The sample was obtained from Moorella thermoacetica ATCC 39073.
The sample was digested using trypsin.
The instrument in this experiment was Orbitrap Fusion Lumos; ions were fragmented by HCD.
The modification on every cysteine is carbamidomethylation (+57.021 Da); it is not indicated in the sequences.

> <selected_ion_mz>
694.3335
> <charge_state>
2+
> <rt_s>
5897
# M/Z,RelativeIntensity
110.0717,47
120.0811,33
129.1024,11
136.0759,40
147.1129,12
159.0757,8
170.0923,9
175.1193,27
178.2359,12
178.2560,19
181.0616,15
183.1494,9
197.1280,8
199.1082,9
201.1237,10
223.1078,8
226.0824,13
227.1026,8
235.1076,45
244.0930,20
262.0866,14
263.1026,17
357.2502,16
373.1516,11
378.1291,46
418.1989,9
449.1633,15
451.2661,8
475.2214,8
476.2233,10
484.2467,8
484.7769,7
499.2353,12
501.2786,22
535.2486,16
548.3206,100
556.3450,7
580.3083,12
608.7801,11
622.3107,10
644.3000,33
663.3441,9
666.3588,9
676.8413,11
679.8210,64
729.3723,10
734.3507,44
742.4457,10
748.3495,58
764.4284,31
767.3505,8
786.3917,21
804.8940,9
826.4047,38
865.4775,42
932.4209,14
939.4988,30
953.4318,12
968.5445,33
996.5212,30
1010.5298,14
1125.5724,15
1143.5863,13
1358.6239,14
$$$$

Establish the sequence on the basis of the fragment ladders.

A precursor at m/z 694.3335 with charge 2+ means a neutral mass of 1386.652 Da.

y fragments, read from the C-terminus, starting with one water and one proton (19.018):
y1 175.1193: +156.1015 = R
y3 451.2661: +276.1468 = possibly L/I + Y (order not shown)
y4 548.3206: +97.0545 = P
y5 663.3441: +115.0235 = D
y6 826.4047: +163.0606 = Y
y7 939.4988: +113.0941 = L/I
y8 1010.5298: +71.0310 = A
y9 1125.5724: +115.0426 = D
MH+ - last y ion: 262.09 = possibly D + F, or M + M (order not shown)

For the b series, read from the N-terminus and start from a proton (1.007):
b2 263.1026: +262.0953 = possibly D + F, or M + M (order not shown)
b3 378.1291: +115.0265 = D
b4 449.1633: +71.0342 = A

That gives [gap 262.0953]DALYDP[gap 276.1468]R; these steps do not settle the rest. I and L are not distinguished.

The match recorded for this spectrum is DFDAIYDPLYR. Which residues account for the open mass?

- DF: calculated 262.095, observed 262.0953
- LY: calculated 276.147, observed 276.1468
The whole peptide comes to 1386.646 Da, against 1386.652 measured.

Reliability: confident
Peaks accounted for:
120.0811 immonium F
136.0759 immonium Y
175.1193 y_1
235.1076 a_2
263.1026 b_2
378.1291 b_3
449.1633 b_4
451.2661 y_3
548.3206 y_4
663.3441 y_5
826.4047 y_6
939.4988 y_7
1010.5298 y_8
1125.5724 y_9
Probable co-eluting peptide: DFRPDAVMHFAAHIVVPESVAQPLK (4+, m/z 694.37): y_1 147.1129, y_3 357.2502, y_5 556.3450, y_7 742.4457, y_9 968.5445, b_12 1358.6239